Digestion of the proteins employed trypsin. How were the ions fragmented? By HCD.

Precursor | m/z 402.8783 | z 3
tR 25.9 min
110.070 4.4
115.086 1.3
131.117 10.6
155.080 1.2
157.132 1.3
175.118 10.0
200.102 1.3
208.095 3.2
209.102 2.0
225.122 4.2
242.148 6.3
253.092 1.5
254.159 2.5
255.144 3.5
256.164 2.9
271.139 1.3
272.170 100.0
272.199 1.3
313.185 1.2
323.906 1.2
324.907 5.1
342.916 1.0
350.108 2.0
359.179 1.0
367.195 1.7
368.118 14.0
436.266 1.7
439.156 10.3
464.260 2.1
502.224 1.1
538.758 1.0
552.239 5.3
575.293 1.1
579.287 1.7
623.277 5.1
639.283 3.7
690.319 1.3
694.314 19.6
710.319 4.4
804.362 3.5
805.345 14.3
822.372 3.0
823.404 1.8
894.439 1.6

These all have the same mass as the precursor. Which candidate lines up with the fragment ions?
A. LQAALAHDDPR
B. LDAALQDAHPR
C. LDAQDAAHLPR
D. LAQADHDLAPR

A = LQAALAHDDPR. The b and y ion matches total 9 for A, 2 for B, 3 for C and 5 for D.

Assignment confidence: almost certain, 99%
What each peak is: {"272.170": "y2", "368.118": "int HDD", "439.156": "int AHDD", "175.118": "y1", "242.148": "b2", "110.070": "imm H", "710.319": "y6", "225.122": "b2-NH3", "639.283": "y5", "255.144": "y2-NH3", "256.164": "int AAL", "254.159": "y2-H2O", "209.102": "int AH", "823.404": "y7", "367.195": "b4-NH3", "894.439": "y8", "253.092": "int HD", "271.139": "int QAA", "200.102": "int QA", "313.185": "b3", "502.224": "y4", "538.758": "y10-NH3++"}